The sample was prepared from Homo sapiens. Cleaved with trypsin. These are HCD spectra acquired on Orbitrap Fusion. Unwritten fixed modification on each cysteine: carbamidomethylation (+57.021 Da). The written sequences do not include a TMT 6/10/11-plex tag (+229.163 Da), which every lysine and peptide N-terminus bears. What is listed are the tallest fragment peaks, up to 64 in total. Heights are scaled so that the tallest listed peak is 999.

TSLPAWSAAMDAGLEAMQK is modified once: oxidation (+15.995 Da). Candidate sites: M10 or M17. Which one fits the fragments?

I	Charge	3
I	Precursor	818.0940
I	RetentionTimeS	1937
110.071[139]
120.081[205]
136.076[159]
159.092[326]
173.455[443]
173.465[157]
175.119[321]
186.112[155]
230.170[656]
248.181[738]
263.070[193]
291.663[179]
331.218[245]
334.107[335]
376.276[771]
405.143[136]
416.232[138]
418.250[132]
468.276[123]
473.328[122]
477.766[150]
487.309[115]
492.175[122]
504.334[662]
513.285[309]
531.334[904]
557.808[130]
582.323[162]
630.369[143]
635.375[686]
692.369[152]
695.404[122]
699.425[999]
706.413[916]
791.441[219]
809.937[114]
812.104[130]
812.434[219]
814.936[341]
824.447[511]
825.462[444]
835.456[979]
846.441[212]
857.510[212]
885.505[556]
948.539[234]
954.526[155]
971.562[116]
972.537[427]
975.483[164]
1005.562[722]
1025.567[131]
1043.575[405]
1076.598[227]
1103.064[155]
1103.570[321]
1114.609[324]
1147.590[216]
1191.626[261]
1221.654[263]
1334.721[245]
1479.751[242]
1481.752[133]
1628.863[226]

The modified site is M10, giving TSLPAWSAAM[Oxidation]DAGLEAMQK. The modification must be on M10, not on M17, to fit y4 at 706.413, y5 at 835.456 and y7 at 1005.562.

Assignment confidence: 99%
Peak labels:
- W immonium, 159.09
- tag ion, 230.17
- internal M[Oxidation]D, 263.07
- b1, 331.22
- internal AM[Oxidation]D, 334.11
- y1, 376.28
- internal AAM[Oxidation]D, 405.14
- b2, 418.25
- y2-NH3, 487.31
- y2, 504.33
- b3, 531.33
- y3, 635.38
- b5, 699.43
- y4, 706.41
- y5, 835.46
- a6, 857.51
- b6, 885.51
- y6, 948.54
- b7-H2O, 954.53
- b7, 972.54
- y7, 1005.56
- b8-H2O, 1025.57
- b8, 1043.58
- y8, 1076.60
- b9, 1114.61
- y9, 1191.63
Likely also present: ADTLTDEINFLR, 2+, precursor 818.94. Ions: y1 175.12, b2 416.23, b4 630.37, y6 791.44, b6 846.44, b7 975.48, y10 1221.65